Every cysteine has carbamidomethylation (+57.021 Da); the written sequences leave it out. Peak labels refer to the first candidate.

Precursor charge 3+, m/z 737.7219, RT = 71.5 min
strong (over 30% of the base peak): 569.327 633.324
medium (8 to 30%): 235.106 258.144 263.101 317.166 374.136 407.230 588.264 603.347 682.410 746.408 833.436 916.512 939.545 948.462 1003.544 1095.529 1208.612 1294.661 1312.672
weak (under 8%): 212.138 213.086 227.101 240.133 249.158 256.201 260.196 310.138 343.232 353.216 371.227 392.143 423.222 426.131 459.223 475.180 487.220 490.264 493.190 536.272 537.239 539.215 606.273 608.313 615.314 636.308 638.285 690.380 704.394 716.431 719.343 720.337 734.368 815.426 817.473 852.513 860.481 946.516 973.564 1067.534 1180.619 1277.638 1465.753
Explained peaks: 260.196 -> y2; 407.230 -> y3; 536.272 -> y4; 633.324 -> y5; 317.166 -> y5 2+; 746.408 -> y6; 916.512 -> y7; 1003.544 -> y8; 263.101 -> b2; 392.143 -> b3; 493.190 -> b4; 606.273 -> b5; 734.368 -> b6; 833.436 -> b7; 948.462 -> b8; 1095.529 -> b9; 1208.612 -> b10; 1465.753 -> b12; 343.232 -> y3-CH4SO; 569.327 -> y5-CH4SO; 615.314 -> y5-H2O; 682.410 -> y6-CH4SO; 852.513 -> y7-CH4SO; 939.545 -> y8-CH4SO; 374.136 -> b3-H2O; 475.180 -> b4-H2O; 588.264 -> b5-H2O; 815.426 -> b7-H2O; 1277.638 -> b11-H2O; 235.106 -> a2; 1067.534 -> a9; 1180.619 -> a10; 227.101 -> internal-PE; 240.133 -> internal-SK[Acetyl]-H2O; 258.144 -> internal-SK[Acetyl]; 353.216 -> internal-LSK[Acetyl]-H2O; 371.227 -> internal-LSK[Acetyl]; 487.220 -> internal-LPEM[Oxidation]; 490.264 -> internal-KVDF
Assignment: DFETLKVDFLSK[Acetyl]LPEM[Oxidation]LK
Reliability: 90%
Elemental formula: C102H163N21O31S; Error: -4.8 ppm; Matched intensity: 80%; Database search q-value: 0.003; Residues the ladder does not order: D1-F2, L17-K18

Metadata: Sample origin: Mus musculus. Enzymatic digestion was performed using trypsin. The mass spectrometer used was Orbitrap Fusion Lumos, with HCD as the fragmentation method.